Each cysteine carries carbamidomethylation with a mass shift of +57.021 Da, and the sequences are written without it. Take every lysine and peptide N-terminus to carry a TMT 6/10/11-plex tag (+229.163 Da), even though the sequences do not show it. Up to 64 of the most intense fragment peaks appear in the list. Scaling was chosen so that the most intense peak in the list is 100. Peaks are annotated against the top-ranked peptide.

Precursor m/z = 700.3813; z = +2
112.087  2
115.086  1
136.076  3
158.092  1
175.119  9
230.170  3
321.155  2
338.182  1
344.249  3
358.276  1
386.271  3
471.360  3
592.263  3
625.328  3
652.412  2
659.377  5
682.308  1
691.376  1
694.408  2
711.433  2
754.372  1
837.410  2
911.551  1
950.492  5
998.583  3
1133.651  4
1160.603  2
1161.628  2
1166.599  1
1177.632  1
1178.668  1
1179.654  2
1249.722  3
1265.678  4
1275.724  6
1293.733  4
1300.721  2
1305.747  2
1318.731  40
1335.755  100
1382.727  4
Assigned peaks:
imm. R-NH3: 112.087
imm. Y: 136.076
y1-NH3: 158.092
y1: 175.119
intact tag: 230.170
y2-NH3: 321.155
y2: 338.182
a1: 358.276
b1: 386.271
a2: 471.360
y5: 625.328
p-H2O^2: 691.376
b4-CH4SO: 711.433
y6: 754.372
y7-CH4SO: 837.410
b6-CH4SO: 911.551
y8-CH4SO: 950.492
b7-CH4SO: 998.583
Peptide call: RLM(+15.99)EISSYR
P(correct): 0.90
Mass error: -0.8 ppm
Share of listed intensity explained: 19%
Bonds covered: 5 of 8
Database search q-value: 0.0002
From protein: Small ribosomal subunit protein uS13 (rpsM, P66387)
Species: Staphylococcus aureus

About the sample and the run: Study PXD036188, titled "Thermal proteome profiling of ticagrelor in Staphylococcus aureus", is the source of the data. Sample from Staphylococcus aureus. The digesting enzyme was trypsin. Data acquired on Q Exactive.